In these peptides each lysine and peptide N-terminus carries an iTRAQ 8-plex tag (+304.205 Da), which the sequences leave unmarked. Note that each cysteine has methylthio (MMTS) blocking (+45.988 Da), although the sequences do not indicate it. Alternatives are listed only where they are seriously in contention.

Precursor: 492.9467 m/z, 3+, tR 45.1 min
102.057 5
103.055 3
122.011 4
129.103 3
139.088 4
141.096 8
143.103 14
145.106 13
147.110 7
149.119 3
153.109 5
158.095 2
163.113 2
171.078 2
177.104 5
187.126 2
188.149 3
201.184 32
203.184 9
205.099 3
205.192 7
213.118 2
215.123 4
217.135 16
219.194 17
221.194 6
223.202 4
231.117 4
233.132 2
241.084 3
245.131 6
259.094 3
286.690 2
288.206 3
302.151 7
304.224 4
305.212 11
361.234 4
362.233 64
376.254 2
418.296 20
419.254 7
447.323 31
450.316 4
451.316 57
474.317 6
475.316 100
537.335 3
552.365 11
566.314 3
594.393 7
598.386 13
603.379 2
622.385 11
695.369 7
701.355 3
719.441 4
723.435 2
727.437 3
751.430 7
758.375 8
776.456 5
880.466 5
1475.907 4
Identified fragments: y_1 = 451.32, y_2 = 552.37, y_3 = 701.36, y_4 = 758.38, b_1 = 362.23, b_2 = 475.32, b_4 = 719.44, b_5 = 776.46, a_2 = 447.32, internal PFG = 302.15, intact tag = 305.21
Putative peptide: GLPFGCTK, 90%
Theoretical neutral mass: 1475.8090 Da
Matched intensity: 48%
Backbone bonds with an ion: 6 of 7
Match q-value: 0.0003
Source protein: Heterogeneous nuclear ribonucleoprotein F (HNRNPF, P52597)
Position in protein: 117-124
Organism: Homo sapiens
Observed mass: 1475.818 Da
Residues whose order the peaks leave open: P3-F4

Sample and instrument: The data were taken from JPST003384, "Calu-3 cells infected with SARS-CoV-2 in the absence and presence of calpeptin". The sample was taken from Homo sapiens. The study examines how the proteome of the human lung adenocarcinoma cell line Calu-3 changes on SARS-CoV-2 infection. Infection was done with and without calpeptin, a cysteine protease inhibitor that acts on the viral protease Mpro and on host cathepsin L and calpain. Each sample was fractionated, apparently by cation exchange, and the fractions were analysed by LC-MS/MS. Sample details: strain: Calu-3; material: cells. The sample was digested using trypsin. MS instrument: TripleTOF 5600.